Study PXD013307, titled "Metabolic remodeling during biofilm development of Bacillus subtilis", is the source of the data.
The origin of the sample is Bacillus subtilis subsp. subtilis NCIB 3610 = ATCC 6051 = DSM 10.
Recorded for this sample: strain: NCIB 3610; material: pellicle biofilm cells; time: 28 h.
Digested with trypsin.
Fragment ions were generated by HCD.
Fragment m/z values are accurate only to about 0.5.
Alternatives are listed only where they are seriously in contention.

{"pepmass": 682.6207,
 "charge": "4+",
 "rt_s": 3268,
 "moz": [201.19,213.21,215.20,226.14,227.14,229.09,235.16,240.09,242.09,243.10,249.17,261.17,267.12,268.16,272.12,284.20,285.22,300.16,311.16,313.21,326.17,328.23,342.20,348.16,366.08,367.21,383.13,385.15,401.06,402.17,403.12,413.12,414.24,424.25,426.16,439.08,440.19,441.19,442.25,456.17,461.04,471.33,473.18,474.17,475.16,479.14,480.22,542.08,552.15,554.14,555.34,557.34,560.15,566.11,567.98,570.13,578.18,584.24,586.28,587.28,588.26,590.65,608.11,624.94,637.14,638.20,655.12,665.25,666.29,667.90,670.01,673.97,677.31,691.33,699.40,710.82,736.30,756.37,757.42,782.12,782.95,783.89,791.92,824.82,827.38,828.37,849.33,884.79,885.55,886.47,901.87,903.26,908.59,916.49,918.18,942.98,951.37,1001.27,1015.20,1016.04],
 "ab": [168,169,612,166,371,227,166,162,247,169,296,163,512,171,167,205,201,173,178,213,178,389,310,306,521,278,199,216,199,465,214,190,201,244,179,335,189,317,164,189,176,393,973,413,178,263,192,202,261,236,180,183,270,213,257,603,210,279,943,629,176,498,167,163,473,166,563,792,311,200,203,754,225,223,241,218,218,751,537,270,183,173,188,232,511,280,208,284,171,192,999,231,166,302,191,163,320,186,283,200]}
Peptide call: EHVLVILPHPDDESYGVAGLIALNR
Confidence: high
Not ruled out: n/a
Elemental formula: C123H195N33O37
Calculated mass: 2726.4392 Da
Precursor error: +5.3 ppm
Taxon: Bacillus subtilis
Stretches of unproven order: E1-H2, L7-G16, L23-R25
Ions assigned: 402.17 [y3]; 473.18 [y4]; 586.28 [y5]; 699.40 [y6]; 756.37 [y7]; 827.38 [y8]; 267.12 [b2]; 366.08 [b3]; 479.14 [b4]; 240.09 [b4 2+]; 578.18 [b5]; 691.33 [b6]; 901.87 [b16 2+]; 951.37 [b17 2+]; 1015.20 [b19 2+]; 385.15 [y3-NH3]; 456.17 [y4-NH3 or b12 3+]; 474.17 [y4 13C]; 828.37 [y8 13C]